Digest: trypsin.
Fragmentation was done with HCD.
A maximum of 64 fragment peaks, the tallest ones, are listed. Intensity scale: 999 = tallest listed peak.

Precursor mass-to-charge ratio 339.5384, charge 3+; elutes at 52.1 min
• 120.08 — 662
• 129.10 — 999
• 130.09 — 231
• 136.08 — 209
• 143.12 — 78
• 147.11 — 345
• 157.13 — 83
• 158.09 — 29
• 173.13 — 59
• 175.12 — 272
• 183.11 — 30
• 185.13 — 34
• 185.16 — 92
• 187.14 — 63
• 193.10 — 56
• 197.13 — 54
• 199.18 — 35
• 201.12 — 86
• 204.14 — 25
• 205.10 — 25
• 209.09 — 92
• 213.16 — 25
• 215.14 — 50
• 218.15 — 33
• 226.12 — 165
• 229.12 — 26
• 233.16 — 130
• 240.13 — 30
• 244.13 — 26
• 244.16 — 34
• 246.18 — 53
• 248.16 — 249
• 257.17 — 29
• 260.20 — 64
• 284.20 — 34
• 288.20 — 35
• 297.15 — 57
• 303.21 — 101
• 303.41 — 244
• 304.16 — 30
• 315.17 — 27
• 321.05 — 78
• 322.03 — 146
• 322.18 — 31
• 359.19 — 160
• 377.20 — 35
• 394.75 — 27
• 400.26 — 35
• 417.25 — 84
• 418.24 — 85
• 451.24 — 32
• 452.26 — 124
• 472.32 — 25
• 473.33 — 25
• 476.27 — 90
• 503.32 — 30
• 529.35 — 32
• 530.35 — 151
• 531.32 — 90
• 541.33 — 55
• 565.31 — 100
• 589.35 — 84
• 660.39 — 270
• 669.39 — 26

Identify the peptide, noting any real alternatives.
* IDKALVETK (very high)

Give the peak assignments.
147.11 = y1, 248.16 = y2, 377.20 = y3, 476.27 = y4, 589.35 = y5, 660.39 = y6, 394.75 = y7++, 452.26 = y8++, 229.12 = b2, 541.33 = b5, 129.10 = y1-H2O, 130.09 = y1-NH3, 359.19 = y3-H2O, 322.18 = y6-NH3++, 201.12 = a2, 284.20 = int ALV, 315.17 = int DKA

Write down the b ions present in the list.
b2 and b5.

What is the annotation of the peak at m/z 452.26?
At m/z 452.26 the ion is y8++, which denotes the last 8 residues (DKALVETK), charge 2+.